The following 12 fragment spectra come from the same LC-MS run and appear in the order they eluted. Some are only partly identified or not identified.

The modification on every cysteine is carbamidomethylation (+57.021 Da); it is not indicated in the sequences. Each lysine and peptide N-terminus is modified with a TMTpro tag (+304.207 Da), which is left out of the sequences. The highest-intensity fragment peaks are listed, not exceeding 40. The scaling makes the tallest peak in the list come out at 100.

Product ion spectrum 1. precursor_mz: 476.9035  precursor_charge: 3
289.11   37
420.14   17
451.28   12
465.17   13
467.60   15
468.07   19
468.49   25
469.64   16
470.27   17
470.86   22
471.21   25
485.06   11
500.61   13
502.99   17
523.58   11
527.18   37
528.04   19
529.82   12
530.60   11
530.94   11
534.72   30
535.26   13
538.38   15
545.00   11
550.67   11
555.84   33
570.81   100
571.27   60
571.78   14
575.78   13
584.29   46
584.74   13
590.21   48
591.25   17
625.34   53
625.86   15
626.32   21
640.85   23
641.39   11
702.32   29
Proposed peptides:
1. YFSHWDNR: 90%
Order not fixed by the main ion series: Y1-S3, W5-D6, N7-R8
Peak annotations:
289.11   37 [y2]
420.14   17 [b4(2+)]
451.28   12 [?]
465.17   13 [?]
467.60   15 [?]
468.07   19 [?]
468.49   25 [?]
469.64   16 [?]
470.27   17 [?]
470.86   22 [?]
471.21   25 [?]
485.06   11 [?]
500.61   13 [?]
502.99   17 [?]
523.58   11 [?]
527.18   37 [?]
528.04   19 [?]
529.82   12 [?]
530.60   11 [?]
530.94   11 [?]
534.72   30 [?]
535.26   13 [?]
538.38   15 [?]
545.00   11 [?]
550.67   11 [?]
555.84   33 [?]
570.81   100 [b6(2+)]
571.27   60 [?]
571.78   14 [?]
575.78   13 [?]
584.29   46 [?]
584.74   13 [?]
590.21   48 [y4]
591.25   17 [y4+i]
625.34   53 [?]
625.86   15 [?]
626.32   21 [?]
640.85   23 [?]
641.39   11 [?]
702.32   29 [b3]

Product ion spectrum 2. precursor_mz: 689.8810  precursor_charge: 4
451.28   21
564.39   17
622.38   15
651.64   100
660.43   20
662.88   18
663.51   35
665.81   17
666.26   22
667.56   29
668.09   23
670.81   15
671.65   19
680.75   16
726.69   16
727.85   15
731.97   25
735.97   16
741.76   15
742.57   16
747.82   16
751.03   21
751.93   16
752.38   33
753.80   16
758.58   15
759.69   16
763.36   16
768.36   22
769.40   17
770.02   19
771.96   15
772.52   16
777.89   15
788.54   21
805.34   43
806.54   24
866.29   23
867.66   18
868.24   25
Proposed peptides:
1. EQQDSPGDKDFLHSLK: 90%
Order not fixed by the main ion series: E1-D4, S5-L12, H13-S14
Peak annotations:
451.28   21 [y1]
564.39   17 [y2]
622.38   15 [?]
651.64   100 [y3 or y12(3+)]
660.43   20 [?]
662.88   18 [?]
663.51   35 [?]
665.81   17 [?]
666.26   22 [?]
667.56   29 [?]
668.09   23 [?]
670.81   15 [?]
671.65   19 [?]
680.75   16 [?]
726.69   16 [?]
727.85   15 [?]
731.97   25 [?]
735.97   16 [?]
741.76   15 [?]
742.57   16 [?]
747.82   16 [?]
751.03   21 [?]
751.93   16 [?]
752.38   33 [?]
753.80   16 [?]
758.58   15 [?]
759.69   16 [?]
763.36   16 [?]
768.36   22 [?]
769.40   17 [?]
770.02   19 [?]
771.96   15 [?]
772.52   16 [?]
777.89   15 [?]
788.54   21 [y4]
805.34   43 [b4]
806.54   24 [?]
866.29   23 [?]
867.66   18 [?]
868.24   25 [?]

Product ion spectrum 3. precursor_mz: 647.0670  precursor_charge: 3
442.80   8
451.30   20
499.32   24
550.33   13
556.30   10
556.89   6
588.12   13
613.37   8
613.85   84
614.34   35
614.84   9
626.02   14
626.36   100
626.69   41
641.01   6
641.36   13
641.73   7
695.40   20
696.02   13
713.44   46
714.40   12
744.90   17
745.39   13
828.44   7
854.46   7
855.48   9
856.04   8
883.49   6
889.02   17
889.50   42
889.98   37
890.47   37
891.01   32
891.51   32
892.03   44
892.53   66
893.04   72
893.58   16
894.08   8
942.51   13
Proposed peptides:
1. KFINDYVK: 99%
Order not fixed by the main ion series: K1-F2
Peak annotations:
442.80   8 [b2(2+)]
451.30   20 [y1]
499.32   24 [b3(2+)]
550.33   13 [y2]
556.30   10 [b4(2+)]
556.89   6 [?]
588.12   13 [?]
613.37   8 [?]
613.85   84 [b5(2+)]
614.34   35 [?]
614.84   9 [?]
626.02   14 [?]
626.36   100 [?]
626.69   41 [?]
641.01   6 [?]
641.36   13 [p-H2O(3+)]
641.73   7 [?]
695.40   20 [b6(2+) or y3-H2O]
696.02   13 [?]
713.44   46 [y3]
714.40   12 [y3+i]
744.90   17 [b7(2+)]
745.39   13 [?]
828.44   7 [y4]
854.46   7 [?]
855.48   9 [?]
856.04   8 [?]
883.49   6 [?]
889.02   17 [?]
889.50   42 [?]
889.98   37 [?]
890.47   37 [?]
891.01   32 [?]
891.51   32 [?]
892.03   44 [?]
892.53   66 [?]
893.04   72 [?]
893.58   16 [?]
894.08   8 [?]
942.51   13 [y5]

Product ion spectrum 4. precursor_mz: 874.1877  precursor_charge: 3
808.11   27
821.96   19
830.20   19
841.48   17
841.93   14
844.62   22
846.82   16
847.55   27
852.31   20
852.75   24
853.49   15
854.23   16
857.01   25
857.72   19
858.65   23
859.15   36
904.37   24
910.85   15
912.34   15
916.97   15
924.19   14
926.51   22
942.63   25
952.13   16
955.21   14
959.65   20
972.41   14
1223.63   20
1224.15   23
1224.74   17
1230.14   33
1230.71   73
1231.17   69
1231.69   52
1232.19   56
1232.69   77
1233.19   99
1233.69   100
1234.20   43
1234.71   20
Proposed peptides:
1. TKELTSELKENFIR: 60%
Peak annotations:
808.11   27 [?]
821.96   19 [?]
830.20   19 [?]
841.48   17 [?]
841.93   14 [?]
844.62   22 [?]
846.82   16 [?]
847.55   27 [?]
852.31   20 [?]
852.75   24 [?]
853.49   15 [?]
854.23   16 [?]
857.01   25 [?]
857.72   19 [?]
858.65   23 [?]
859.15   36 [?]
904.37   24 [?]
910.85   15 [?]
912.34   15 [?]
916.97   15 [?]
924.19   14 [?]
926.51   22 [?]
942.63   25 [?]
952.13   16 [?]
955.21   14 [?]
959.65   20 [?]
972.41   14 [b9(2+)]
1223.63   20 [y7 or b13(2+)]
1224.15   23 [?]
1224.74   17 [?]
1230.14   33 [?]
1230.71   73 [?]
1231.17   69 [?]
1231.69   52 [?]
1232.19   56 [?]
1232.69   77 [?]
1233.19   99 [?]
1233.69   100 [?]
1234.20   43 [?]
1234.71   20 [?]

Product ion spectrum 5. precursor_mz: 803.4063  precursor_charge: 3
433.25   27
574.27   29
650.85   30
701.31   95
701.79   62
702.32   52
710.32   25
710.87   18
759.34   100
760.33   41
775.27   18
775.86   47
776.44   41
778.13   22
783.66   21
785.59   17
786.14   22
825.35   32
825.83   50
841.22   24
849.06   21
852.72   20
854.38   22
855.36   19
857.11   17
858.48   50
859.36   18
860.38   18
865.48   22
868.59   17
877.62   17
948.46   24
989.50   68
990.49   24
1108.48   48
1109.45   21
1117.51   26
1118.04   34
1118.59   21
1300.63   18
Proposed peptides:
1. QPLSSMCPTIMVGQDGQVR: 90%
Order not fixed by the main ion series: P2-M6, P8-I10, D15-V18
Peak annotations:
433.25   27 [b1]
574.27   29 [y5]
650.85   30 [y12(2+)]
701.31   95 [b10-H2O(2+)]
701.79   62 [?]
702.32   52 [y6]
710.32   25 [b10(2+)]
710.87   18 [?]
759.34   100 [y7]
760.33   41 [y7+i]
775.27   18 [?]
775.86   47 [b11(2+)]
776.44   41 [?]
778.13   22 [?]
783.66   21 [?]
785.59   17 [?]
786.14   22 [?]
825.35   32 [?]
825.83   50 [b12(2+)]
841.22   24 [?]
849.06   21 [?]
852.72   20 [?]
854.38   22 [b13(2+)]
855.36   19 [?]
857.11   17 [?]
858.48   50 [y8]
859.36   18 [y8+i]
860.38   18 [?]
865.48   22 [?]
868.59   17 [?]
877.62   17 [?]
948.46   24 [b6]
989.50   68 [y9]
990.49   24 [y9+i]
1108.48   48 [b7]
1109.45   21 [b7+i]
1117.51   26 [?]
1118.04   34 [b18(2+)]
1118.59   21 [?]
1300.63   18 [y12]

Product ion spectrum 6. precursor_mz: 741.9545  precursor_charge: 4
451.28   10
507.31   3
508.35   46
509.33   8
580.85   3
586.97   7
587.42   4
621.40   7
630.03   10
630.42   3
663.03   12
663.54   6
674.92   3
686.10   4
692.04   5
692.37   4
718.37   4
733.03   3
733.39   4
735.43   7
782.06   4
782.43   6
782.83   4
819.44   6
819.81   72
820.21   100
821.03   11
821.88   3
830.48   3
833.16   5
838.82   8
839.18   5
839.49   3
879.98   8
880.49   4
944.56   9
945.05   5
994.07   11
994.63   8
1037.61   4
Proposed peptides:
1. KVPQVSTPTLVEVSRNLGK: 99%
Order not fixed by the main ion series: K1-L10
Peak annotations:
451.28   10 [y1]
507.31   3 [?]
508.35   46 [y2]
509.33   8 [y2+i]
580.85   3 [?]
586.97   7 [?]
587.42   4 [?]
621.40   7 [y3]
630.03   10 [?]
630.42   3 [?]
663.03   12 [?]
663.54   6 [?]
674.92   3 [?]
686.10   4 [?]
692.04   5 [?]
692.37   4 [?]
718.37   4 [?]
733.03   3 [?]
733.39   4 [?]
735.43   7 [y4]
782.06   4 [?]
782.43   6 [?]
782.83   4 [?]
819.44   6 [?]
819.81   72 [?]
820.21   100 [b17(3+)]
821.03   11 [?]
821.88   3 [?]
830.48   3 [b10(2+)]
833.16   5 [?]
838.82   8 [b18(3+)]
839.18   5 [?]
839.49   3 [?]
879.98   8 [b11(2+)]
880.49   4 [?]
944.56   9 [b12(2+)]
945.05   5 [?]
994.07   11 [b13(2+)]
994.63   8 [?]
1037.61   4 [b14(2+)]

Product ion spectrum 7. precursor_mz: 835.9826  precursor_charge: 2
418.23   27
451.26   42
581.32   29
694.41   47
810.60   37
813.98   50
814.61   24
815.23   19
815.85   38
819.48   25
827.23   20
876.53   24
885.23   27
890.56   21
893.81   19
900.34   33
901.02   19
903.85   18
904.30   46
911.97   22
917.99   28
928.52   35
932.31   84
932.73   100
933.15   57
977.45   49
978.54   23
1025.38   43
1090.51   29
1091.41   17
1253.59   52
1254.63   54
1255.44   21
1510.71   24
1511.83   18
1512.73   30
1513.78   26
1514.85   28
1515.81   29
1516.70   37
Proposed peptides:
1. LYISGGFGGVALGR: 90%
Order not fixed by the main ion series: G5-R14
Peak annotations:
418.23   27 [b1]
451.26   42 [?]
581.32   29 [b2]
694.41   47 [b3]
810.60   37 [?]
813.98   50 [?]
814.61   24 [?]
815.23   19 [?]
815.85   38 [?]
819.48   25 [?]
827.23   20 [p-H2O(2+)]
876.53   24 [?]
885.23   27 [?]
890.56   21 [y10]
893.81   19 [?]
900.34   33 [?]
901.02   19 [?]
903.85   18 [?]
904.30   46 [?]
911.97   22 [?]
917.99   28 [?]
928.52   35 [?]
932.31   84 [?]
932.73   100 [?]
933.15   57 [?]
977.45   49 [y11]
978.54   23 [y11+i]
1025.38   43 [?]
1090.51   29 [y12]
1091.41   17 [y12+i]
1253.59   52 [y13]
1254.63   54 [?]
1255.44   21 [?]
1510.71   24 [?]
1511.83   18 [?]
1512.73   30 [?]
1513.78   26 [?]
1514.85   28 [?]
1515.81   29 [?]
1516.70   37 [?]

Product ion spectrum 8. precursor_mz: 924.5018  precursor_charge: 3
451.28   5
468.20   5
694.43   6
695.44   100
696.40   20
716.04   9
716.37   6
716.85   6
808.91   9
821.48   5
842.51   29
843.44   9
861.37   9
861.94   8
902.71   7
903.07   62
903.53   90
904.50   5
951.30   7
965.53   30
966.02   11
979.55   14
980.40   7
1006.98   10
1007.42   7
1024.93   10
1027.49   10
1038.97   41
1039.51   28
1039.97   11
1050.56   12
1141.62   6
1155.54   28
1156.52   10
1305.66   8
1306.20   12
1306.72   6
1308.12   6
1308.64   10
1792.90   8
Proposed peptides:
1. WFM(ox)LEQPEIQVAHFPFK: 90%
Order not fixed by the main ion series: W1-E5, P7-V11, P15-F16
Peak annotations:
451.28   5 [y1]
468.20   5 [?]
694.43   6 [?]
695.44   100 [y3]
696.40   20 [y3+i]
716.04   9 [?]
716.37   6 [?]
716.85   6 [?]
808.91   9 [y11(2+)]
821.48   5 [?]
842.51   29 [y4]
843.44   9 [y4+i]
861.37   9 [b11(2+)]
861.94   8 [?]
902.71   7 [?]
903.07   62 [?]
903.53   90 [?]
904.50   5 [?]
951.30   7 [?]
965.53   30 [b13(2+)]
966.02   11 [?]
979.55   14 [y5]
980.40   7 [y5+i]
1006.98   10 [?]
1007.42   7 [?]
1024.93   10 [?]
1027.49   10 [b5]
1038.97   41 [b14(2+)]
1039.51   28 [?]
1039.97   11 [?]
1050.56   12 [y6]
1141.62   6 [?]
1155.54   28 [b6]
1156.52   10 [b6+i]
1305.66   8 [?]
1306.20   12 [?]
1306.72   6 [?]
1308.12   6 [?]
1308.64   10 [?]
1792.90   8 [b12]

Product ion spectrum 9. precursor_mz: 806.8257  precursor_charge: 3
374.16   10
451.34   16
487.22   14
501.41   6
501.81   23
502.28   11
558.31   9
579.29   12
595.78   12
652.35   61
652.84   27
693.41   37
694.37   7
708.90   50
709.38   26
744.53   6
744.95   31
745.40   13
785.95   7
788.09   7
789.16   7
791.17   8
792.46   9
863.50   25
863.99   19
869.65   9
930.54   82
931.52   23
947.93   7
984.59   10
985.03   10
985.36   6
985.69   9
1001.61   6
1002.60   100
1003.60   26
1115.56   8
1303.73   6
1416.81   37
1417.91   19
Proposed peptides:
1. IAEVGGVPYLLPLVNQK: 90%
Order not fixed by the main ion series: I1-V7, P8-Y9, P12-L13
Peak annotations:
374.16   10 [?]
451.34   16 [y1]
487.22   14 [?]
501.41   6 [?]
501.81   23 [y6(2+)]
502.28   11 [?]
558.31   9 [y7(2+)]
579.29   12 [y2]
595.78   12 [b9(2+)]
652.35   61 [b10(2+)]
652.84   27 [?]
693.41   37 [y3]
694.37   7 [y3+i]
708.90   50 [b11(2+)]
709.38   26 [?]
744.53   6 [?]
744.95   31 [y10(2+)]
745.40   13 [?]
785.95   7 [?]
788.09   7 [?]
789.16   7 [?]
791.17   8 [?]
792.46   9 [y4]
863.50   25 [b14(2+)]
863.99   19 [?]
869.65   9 [?]
930.54   82 [b7]
931.52   23 [b7+i]
947.93   7 [?]
984.59   10 [?]
985.03   10 [b16(2+)]
985.36   6 [?]
985.69   9 [?]
1001.61   6 [?]
1002.60   100 [y6]
1003.60   26 [y6+i]
1115.56   8 [y7]
1303.73   6 [b10]
1416.81   37 [b11]
1417.91   19 [b11+i]

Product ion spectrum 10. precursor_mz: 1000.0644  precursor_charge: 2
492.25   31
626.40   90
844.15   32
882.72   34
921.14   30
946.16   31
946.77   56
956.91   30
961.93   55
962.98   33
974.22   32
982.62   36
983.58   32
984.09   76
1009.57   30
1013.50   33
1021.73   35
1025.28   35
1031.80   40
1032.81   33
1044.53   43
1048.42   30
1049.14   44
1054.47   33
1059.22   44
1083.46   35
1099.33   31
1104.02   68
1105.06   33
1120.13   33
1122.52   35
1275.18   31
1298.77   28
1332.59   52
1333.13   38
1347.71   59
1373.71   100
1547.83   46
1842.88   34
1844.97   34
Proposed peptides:
1. FSISGSYVLDQILPR: 60%
Peak annotations:
492.25   31 [?]
626.40   90 [y5]
844.15   32 [?]
882.72   34 [?]
921.14   30 [?]
946.16   31 [?]
946.77   56 [?]
956.91   30 [?]
961.93   55 [?]
962.98   33 [?]
974.22   32 [?]
982.62   36 [?]
983.58   32 [?]
984.09   76 [?]
1009.57   30 [?]
1013.50   33 [?]
1021.73   35 [?]
1025.28   35 [?]
1031.80   40 [?]
1032.81   33 [?]
1044.53   43 [?]
1048.42   30 [?]
1049.14   44 [?]
1054.47   33 [?]
1059.22   44 [?]
1083.46   35 [?]
1099.33   31 [?]
1104.02   68 [?]
1105.06   33 [?]
1120.13   33 [?]
1122.52   35 [?]
1275.18   31 [?]
1298.77   28 [?]
1332.59   52 [?]
1333.13   38 [?]
1347.71   59 [y12]
1373.71   100 [b10]
1547.83   46 [y14]
1842.88   34 [?]
1844.97   34 [?]

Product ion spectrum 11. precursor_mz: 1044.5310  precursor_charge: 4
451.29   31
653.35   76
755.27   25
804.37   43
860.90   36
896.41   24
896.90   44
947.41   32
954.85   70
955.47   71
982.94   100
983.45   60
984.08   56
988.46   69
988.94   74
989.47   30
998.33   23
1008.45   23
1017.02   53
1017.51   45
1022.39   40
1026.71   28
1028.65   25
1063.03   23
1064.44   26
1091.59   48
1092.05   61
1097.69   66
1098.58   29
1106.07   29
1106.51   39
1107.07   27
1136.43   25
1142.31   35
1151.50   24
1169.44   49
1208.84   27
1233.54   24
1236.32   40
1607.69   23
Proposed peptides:
1. AFDFQGTCNYVLATTGCPGVNTQGLTPFTVTTK: 90%
Order not fixed by the main ion series: A1-V11, L12-T14, P18-T26, P27-V30
Peak annotations:
451.29   31 [y1]
653.35   76 [y3]
755.27   25 [?]
804.37   43 [?]
860.90   36 [?]
896.41   24 [b5-NH3 or b13(2+)]
896.90   44 [?]
947.41   32 [?]
954.85   70 [?]
955.47   71 [?]
982.94   100 [y16(2+)]
983.45   60 [?]
984.08   56 [?]
988.46   69 [?]
988.94   74 [?]
989.47   30 [?]
998.33   23 [?]
1008.45   23 [?]
1017.02   53 [b16-H2O(2+)]
1017.51   45 [?]
1022.39   40 [?]
1026.71   28 [?]
1028.65   25 [?]
1063.03   23 [y17(2+)]
1064.44   26 [?]
1091.59   48 [?]
1092.05   61 [y18(2+)]
1097.69   66 [y7]
1098.58   29 [y7+i]
1106.07   29 [b17(2+)]
1106.51   39 [?]
1107.07   27 [?]
1136.43   25 [?]
1142.31   35 [y19(2+)]
1151.50   24 [?]
1169.44   49 [?]
1208.84   27 [?]
1233.54   24 [?]
1236.32   40 [?]
1607.69   23 [b11]

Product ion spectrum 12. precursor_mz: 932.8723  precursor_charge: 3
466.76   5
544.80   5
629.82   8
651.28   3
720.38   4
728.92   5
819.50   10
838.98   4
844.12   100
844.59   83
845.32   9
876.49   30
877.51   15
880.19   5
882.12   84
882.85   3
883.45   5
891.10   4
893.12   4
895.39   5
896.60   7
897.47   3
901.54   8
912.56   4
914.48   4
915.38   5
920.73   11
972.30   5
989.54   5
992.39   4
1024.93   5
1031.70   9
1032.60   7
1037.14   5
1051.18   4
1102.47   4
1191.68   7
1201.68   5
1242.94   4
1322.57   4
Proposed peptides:
1. SGGTLVLVGLGSEMTTIPLLHAAVR: 90%
Order not fixed by the main ion series: S1-L5, L7-V8, G9-L10, S12-E13, T15-I17, P18-R25
Peak annotations:
466.76   5 [?]
544.80   5 [?]
629.82   8 [b11(2+)]
651.28   3 [?]
720.38   4 [b5]
728.92   5 [b13-H2O(2+)]
819.50   10 [b6]
838.98   4 [?]
844.12   100 [?]
844.59   83 [?]
845.32   9 [?]
876.49   30 [y8]
877.51   15 [y8+i]
880.19   5 [?]
882.12   84 [?]
882.85   3 [?]
883.45   5 [y17(2+)]
891.10   4 [?]
893.12   4 [?]
895.39   5 [?]
896.60   7 [?]
897.47   3 [?]
901.54   8 [?]
912.56   4 [?]
914.48   4 [b7-H2O]
915.38   5 [?]
920.73   11 [?]
972.30   5 [?]
989.54   5 [?]
992.39   4 [?]
1024.93   5 [?]
1031.70   9 [b8]
1032.60   7 [?]
1037.14   5 [?]
1051.18   4 [?]
1102.47   4 [?]
1191.68   7 [y11]
1201.68   5 [b10]
1242.94   4 [?]
1322.57   4 [y12]

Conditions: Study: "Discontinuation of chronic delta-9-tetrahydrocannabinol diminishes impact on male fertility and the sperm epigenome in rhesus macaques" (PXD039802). Source organism: Macaca mulatta. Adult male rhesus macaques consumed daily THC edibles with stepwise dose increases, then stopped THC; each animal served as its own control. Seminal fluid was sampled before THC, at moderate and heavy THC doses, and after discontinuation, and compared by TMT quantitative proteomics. The sample: run type: fraction series; material: seminal fluid; mixed conditions: pre-THC, moderate THC, heavy THC and post-discontinuation samples plus pooled reference. Cleaved with trypsin. Measured on Orbitrap Fusion. Fragment m/z values are accurate only to about 0.5.